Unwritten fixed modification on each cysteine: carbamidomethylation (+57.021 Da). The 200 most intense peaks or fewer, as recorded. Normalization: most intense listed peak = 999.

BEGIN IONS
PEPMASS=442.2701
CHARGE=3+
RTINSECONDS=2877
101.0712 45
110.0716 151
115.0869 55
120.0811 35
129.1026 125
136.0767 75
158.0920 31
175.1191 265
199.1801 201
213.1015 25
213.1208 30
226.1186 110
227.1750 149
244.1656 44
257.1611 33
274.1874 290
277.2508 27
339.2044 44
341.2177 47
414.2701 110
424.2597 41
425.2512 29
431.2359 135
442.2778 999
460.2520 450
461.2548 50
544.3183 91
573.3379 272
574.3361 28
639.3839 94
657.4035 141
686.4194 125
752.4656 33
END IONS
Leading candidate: TKALPQLLGEVR [very strong]
Modified residues: none | Elemental formula: C59H105N17O17 | Monoisotopic mass: 1323.7874 Da | Error: +0.8 ppm | Explained intensity: 54% | Bond coverage: 6 of 11 | Order not fixed by the main ion series: T1-L4, P5-Q6, G9-E10
What each peak is: 101.07 immonium Q, 158.09 y1-NH3, 175.12 y1, 199.18 internal-LL-CO, 213.12 b2-NH3, 226.12 internal-PQ, 227.18 internal-LL, 257.16 y2-NH3, 274.19 y2, 339.20 internal-LPQ, 414.27 b4, 460.25 y4, 461.25 y4 M+1, 573.34 y5, 574.34 y5 M+1, 639.38 b6, 686.42 y6, 752.47 b7

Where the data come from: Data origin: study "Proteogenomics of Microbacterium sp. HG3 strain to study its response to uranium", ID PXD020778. Sample from Microbacterium sp. Sample details: strain: HG3. The peptides come from proteins digested with trypsin. What were the spectra measured on? Q Exactive HF.